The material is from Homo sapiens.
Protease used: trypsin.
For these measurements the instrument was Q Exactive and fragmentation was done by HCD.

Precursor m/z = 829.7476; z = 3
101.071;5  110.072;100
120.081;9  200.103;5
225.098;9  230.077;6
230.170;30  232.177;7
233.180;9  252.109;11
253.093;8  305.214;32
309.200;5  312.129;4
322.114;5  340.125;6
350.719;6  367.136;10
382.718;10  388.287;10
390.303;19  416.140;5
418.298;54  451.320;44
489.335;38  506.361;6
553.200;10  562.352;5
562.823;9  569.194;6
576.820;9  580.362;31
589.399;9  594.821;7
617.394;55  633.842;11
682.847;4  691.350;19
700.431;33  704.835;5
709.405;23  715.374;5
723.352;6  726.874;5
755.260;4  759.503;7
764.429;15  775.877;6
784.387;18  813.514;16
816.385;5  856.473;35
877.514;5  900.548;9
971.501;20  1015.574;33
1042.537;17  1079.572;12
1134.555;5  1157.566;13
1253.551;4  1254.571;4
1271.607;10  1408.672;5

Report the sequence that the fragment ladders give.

With m/z 829.7476 and charge 3+, the precursor has a neutral mass of 2486.221 Da.

y ions read from the C-terminal end; the starting point is water plus a proton (19.018):
y1 451.320: +432.302 = K(+304.21)
y2 580.362: +129.042 = E
y3 709.405: +129.043 = E
y4 856.473: +147.068 = F
y5 971.501: +115.028 = D
y6 1042.537: +71.036 = A
y7 1157.566: +115.029 = D
y8 1271.607: +114.041 = N
y9 1408.672: +137.065 = H
Subtracting the last y ion from MH+: 1078.56 = a gap that this step does not resolve

The b ladder begins at 1.007 (a proton) and is read from the N-terminus:
b1 418.298: +417.291 = L/I with the terminal +304.21
b2 489.335: +71.037 = A
b3 617.394: +128.059 = Q
b4 764.429: +147.035 = M(+15.99)
b5 877.514: +113.085 = L/I
b7 1079.572: +202.058 = a gap that fits A + M, or D + S (order open)

These steps get as far as (tmtpro)-LAQM(ox)L[202.058 Da]HNDADFEEK(tmtpro), leaving the gaps open. Leu and Ile weigh the same, so both are written L.

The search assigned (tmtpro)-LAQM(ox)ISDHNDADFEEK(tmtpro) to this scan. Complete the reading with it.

SD weighs 202.059, for the gap of 202.058.
Total: 2486.224 Da calculated, 2486.221 Da from the precursor.

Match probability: 0.99
Interpreted peaks: 451.320 y(1), 580.362 y(2), 709.405 y(3), 856.473 y(4), 971.501 y(5), 1042.537 y(6), 1157.566 y(7), 1271.607 y(8), 1408.672 y(9), 704.835 y(9)^2+, 418.298 b(1), 489.335 b(2), 617.394 b(3), 764.429 b(4), 877.514 b(5), 1079.572 b(7), 723.352 b(10)^2+, 816.385 b(12)^2+, 562.352 y(2)-H2O, 1254.571 y(8)-NH3, 700.431 b(4)-CH4SO, 813.514 b(5)-CH4SO, 900.548 b(6)-CH4SO, 1015.574 b(7)-CH4SO, 390.303 a(1), 589.399 a(3), 200.103 int. AQ, 225.098 int. DH-CO, 230.077 int. ND, 252.109 int. HN, 253.093 int. DH, 322.114 int. SDH-H2O, 340.125 int. SDH, 367.136 int. DHN, 416.140 int. NDAD, 101.071 imm(Q), 110.072 imm(H), 120.081 imm(F), 305.214 tag ion